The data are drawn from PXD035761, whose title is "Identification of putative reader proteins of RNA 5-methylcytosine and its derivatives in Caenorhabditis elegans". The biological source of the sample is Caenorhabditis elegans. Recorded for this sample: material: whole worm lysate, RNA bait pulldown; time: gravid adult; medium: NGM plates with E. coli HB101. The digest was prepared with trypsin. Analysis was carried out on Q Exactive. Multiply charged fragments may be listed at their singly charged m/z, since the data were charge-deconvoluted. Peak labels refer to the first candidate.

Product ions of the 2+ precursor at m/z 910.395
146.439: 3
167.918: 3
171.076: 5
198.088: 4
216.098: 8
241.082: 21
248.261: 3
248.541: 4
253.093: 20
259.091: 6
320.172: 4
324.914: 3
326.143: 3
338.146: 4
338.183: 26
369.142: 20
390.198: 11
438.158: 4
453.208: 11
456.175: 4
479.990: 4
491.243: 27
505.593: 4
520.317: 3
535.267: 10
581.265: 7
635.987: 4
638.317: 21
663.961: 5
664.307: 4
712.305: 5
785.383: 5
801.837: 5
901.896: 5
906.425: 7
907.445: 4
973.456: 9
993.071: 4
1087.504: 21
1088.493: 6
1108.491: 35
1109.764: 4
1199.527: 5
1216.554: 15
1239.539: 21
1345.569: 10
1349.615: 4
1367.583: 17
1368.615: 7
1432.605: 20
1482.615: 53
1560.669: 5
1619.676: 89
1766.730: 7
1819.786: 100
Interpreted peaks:
m/z 535.267: y4
m/z 664.307: y5
m/z 906.425: y7
m/z 1108.491: y9
m/z 1239.539: y10
m/z 1367.583: y11
m/z 1482.615: y12
m/z 1619.676: y13
m/z 338.183: b3
m/z 453.208: b4
m/z 581.265: b5
m/z 712.305: b6
m/z 801.837: y13-NH3++
m/z 320.172: b3-H2O
m/z 901.896: precursor-NH3++
m/z 1819.786: precursor
m/z 253.093: internal HD
Proposed peptide: SIHDQMSDEIETC(+57.02)VR - 90%
Modifications: carbamidomethylation on C13
Molecular formula: C72H118N22O29S2
Calculated monoisotopic mass: 1818.7876 Da
Cleavages seen: 8 of 14
Protein match: Venom polypeptide (CELE_Y47A7.2, Q9BKR3)
Position in protein: 77-91
Precursor neutral mass: 1818.775 Da
Further peaks fit a co-eluting peptide: EEQSEENTSFFTNEK (2+, m/z 909.89): b2 259.091, y3 390.198, y4 491.243, y5 638.317, y6 785.383, y8 973.456, y9 1087.504, y13 1560.669